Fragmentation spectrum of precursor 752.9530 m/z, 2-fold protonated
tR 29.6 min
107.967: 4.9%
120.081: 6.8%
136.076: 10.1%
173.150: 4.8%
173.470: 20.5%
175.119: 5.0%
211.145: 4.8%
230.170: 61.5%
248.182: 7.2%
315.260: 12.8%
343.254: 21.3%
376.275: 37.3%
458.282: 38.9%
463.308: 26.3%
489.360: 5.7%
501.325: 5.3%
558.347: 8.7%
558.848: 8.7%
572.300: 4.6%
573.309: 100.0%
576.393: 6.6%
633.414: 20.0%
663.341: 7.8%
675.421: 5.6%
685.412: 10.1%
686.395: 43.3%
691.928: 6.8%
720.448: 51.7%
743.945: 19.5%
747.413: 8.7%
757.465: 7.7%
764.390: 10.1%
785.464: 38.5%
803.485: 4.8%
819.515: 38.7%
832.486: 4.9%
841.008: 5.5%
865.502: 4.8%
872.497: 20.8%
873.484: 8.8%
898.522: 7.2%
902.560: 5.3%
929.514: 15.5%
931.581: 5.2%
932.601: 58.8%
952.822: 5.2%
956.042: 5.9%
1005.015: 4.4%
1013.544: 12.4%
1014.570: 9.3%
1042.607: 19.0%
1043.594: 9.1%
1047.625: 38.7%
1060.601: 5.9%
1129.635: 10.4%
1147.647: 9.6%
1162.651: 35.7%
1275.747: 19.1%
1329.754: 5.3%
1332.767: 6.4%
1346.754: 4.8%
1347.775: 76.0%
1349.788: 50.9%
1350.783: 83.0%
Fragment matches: 376.275 = y_1 +K(+229.16), 463.308 = y_2 +S, 576.393 = y_3 +L, 633.414 = y_4 +G, 720.448 = y_5 +S, 819.515 = y_6 +V, 932.601 = y_7 +I, 1047.625 = y_8 +D, 1162.651 = y_9 +D, 343.254 = b_1 +(+229.16)-I, 458.282 = b_2 +D, 573.309 = b_3 +D, 686.395 = b_4 +I, 785.464 = b_5 +V, 872.497 = b_6 +S, 929.514 = b_7 +G, 1042.607 = b_8 +L, 1129.635 = b_9 +S, 315.260 = a_1, 757.465 = a_5, 743.945 = precursor-H2O++, 230.170 = tag ion
Peptide call: (+229.16)-IDDIVSGLSK(+229.16)
Estimated probability: 99%
Modifications: a TMT 6/10/11-plex tag on the N-terminus and a TMT 6/10/11-plex tag on K10
Elemental formula: C61[13C]8H119N13[15N]2O21
Calculated monoisotopic mass: 1503.8914 Da
Mass error: +0.0 ppm
Intensity explained: 59%
Backbone bonds with an ion: 9 of 9
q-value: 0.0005
Source protein: T-complex protein 1 subunit gamma (CHLRE_10g443250v5, A8II42)
Taxon: Chlamydomonas reinhardtii
Order taken from the database: none

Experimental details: The analysed material came from Chlamydomonas reinhardtii. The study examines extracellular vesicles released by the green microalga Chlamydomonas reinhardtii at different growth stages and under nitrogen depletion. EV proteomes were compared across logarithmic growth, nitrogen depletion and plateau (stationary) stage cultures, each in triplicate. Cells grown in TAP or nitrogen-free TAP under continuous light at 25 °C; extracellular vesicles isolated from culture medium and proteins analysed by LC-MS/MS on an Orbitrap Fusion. The sample: material: extracellular vesicles from culture medium. Digestion protease: trypsin. Precursors were fragmented using HCD; instrument: Orbitrap Fusion.